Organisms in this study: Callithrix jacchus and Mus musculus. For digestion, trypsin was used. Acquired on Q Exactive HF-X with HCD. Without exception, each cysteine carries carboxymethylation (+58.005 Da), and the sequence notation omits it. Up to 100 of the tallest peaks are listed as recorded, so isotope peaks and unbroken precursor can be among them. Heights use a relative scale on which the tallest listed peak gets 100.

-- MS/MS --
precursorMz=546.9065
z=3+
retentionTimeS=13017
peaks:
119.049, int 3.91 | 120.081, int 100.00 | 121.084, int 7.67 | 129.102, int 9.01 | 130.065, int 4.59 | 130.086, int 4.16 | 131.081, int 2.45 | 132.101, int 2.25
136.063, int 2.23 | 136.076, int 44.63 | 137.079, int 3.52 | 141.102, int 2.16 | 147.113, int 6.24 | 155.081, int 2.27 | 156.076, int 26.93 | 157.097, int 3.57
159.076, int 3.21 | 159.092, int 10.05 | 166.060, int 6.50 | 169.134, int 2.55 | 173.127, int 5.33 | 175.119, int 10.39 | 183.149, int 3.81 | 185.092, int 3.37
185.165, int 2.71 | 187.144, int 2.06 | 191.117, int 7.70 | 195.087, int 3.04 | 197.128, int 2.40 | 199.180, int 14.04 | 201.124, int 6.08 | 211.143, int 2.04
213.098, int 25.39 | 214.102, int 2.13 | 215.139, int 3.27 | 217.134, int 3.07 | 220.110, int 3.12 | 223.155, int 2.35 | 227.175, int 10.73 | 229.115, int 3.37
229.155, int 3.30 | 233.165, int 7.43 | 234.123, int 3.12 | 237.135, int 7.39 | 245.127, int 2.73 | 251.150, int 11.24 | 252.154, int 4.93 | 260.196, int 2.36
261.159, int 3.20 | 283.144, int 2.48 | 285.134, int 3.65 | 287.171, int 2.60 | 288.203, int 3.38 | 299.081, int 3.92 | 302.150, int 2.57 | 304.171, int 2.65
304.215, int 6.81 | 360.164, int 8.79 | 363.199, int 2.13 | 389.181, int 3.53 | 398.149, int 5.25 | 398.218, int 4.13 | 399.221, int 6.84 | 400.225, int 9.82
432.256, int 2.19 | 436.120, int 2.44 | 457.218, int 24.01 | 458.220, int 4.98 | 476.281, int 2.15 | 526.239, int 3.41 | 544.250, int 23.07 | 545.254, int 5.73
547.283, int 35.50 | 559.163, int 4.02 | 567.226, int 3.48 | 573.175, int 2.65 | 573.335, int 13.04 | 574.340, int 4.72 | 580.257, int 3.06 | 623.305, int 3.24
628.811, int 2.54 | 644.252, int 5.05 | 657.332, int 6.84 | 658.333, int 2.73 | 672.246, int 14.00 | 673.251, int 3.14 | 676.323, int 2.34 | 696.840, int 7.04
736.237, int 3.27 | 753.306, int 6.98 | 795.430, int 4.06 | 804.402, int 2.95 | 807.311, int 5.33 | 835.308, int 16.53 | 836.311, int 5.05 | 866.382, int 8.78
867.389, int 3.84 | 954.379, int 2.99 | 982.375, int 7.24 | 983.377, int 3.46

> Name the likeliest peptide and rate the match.
* VHCCLYFISPFGH	very high

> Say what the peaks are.
156.076	y1+
213.098	y2+
360.164	y3+
457.218	y4+
229.115	y4++
544.250	y5+
657.332	y6+
804.402	y7+
237.135	b2+
398.149	b3+
559.163	b4+
672.246	b5+
835.308	b6+
982.375	b7+
195.087	y2-H2O+
526.239	y5-H2O+
644.252	a5+
807.311	a6+
954.379	a7+
157.097	int SP-CO
173.127	int IS-CO
185.092	int SP
201.124	int IS
217.134	int PF-CO
233.165	int FI-CO
245.127	int PF
261.159	int FI
299.081	int HC
302.150	int PFG
389.181	int SPFG
436.120	int CCL
573.175	int HCCL
120.081	F immonium
136.076	Y immonium
121.084	F immonium 13C
137.079	Y immonium 13C
214.102	y2+ 13C
458.220	y4+ 13C
545.254	y5+ 13C
658.333	y6+ 13C
673.251	b5+ 13C
836.311	b6+ 13C
983.377	b7+ 13C

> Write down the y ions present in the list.
y1, y2, y3, y4, y5, y6 and y7.

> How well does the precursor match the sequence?
With a calculated m/z of 546.9075, the error comes to -1.8 ppm.

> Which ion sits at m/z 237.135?
The ion observed at m/z 237.135 is b2+. It represents the first 2 residues (VH), charge 1+.